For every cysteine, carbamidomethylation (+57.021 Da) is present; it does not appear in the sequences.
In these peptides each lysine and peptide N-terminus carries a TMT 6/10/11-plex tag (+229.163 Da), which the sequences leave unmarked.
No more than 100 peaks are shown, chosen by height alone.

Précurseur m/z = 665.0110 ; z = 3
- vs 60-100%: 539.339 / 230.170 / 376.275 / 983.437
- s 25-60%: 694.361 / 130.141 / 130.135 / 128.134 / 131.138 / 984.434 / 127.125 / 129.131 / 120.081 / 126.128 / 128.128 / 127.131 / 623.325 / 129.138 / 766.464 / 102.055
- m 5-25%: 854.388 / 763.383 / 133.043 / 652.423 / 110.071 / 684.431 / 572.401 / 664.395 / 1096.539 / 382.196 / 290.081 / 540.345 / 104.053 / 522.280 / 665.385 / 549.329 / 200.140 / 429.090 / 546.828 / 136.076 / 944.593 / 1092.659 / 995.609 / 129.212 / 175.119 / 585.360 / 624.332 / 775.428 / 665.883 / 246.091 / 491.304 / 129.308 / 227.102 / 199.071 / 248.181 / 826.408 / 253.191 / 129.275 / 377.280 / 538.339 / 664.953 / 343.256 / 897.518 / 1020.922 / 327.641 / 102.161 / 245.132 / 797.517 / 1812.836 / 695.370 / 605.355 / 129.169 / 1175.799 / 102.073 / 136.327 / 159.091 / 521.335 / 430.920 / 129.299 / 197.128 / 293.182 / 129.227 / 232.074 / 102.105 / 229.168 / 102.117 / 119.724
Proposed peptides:
- EYTACELMNIYK, very high, 99%
Mods: only the fixed ones; Formula: C83[13C]8H143N17[15N]2O26S2; Intensity explained: 65%; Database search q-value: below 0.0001; Neutral mass: 1992.011 Da; Residues whose order the peaks leave open: E1-Y2
Assigned peaks: y1 at 376.275, y2 at 539.339, y3 at 652.423, y4 at 766.464, y5 at 897.518, b2 at 522.280, b3 at 623.325, b4 at 694.361, b5 at 854.388, b6 at 983.437, int(AC) at 232.074, int(LM) at 245.132, int(MN) at 246.091, int(CE) at 290.081, imm E at 102.055, imm M at 104.053, imm C(cam) at 133.043, imm Y at 136.076, tag ion at 230.170, reporter ion at 126.128, reporter ion at 127.125, reporter ion at 127.131, reporter ion at 128.128, reporter ion at 128.134, reporter ion at 129.131, reporter ion at 129.138, reporter ion at 130.135, reporter ion at 130.141, reporter ion at 131.138, y1 M+1 at 377.280, y2 M+1 at 540.345, b3 M+1 at 624.332, b4 M+1 at 695.370, b6 M+1 at 984.434

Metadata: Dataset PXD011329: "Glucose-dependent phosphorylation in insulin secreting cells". The biological material was derived from Rattus norvegicus. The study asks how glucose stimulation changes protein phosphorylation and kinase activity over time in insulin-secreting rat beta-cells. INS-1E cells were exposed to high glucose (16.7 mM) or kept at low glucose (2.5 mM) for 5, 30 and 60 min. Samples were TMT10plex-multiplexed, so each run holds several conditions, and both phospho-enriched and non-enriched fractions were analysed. The sample: strain: INS-1E; material: cell lysate; medium: Krebs-Ringer bicarbonate HEPES buffer; multiplexed conditions: high glucose 16.7 mM and low glucose 2.5 mM at 5, 30 and 60 min. Digestion enzyme: trypsin. Instrument used: LTQ Orbitrap Elite.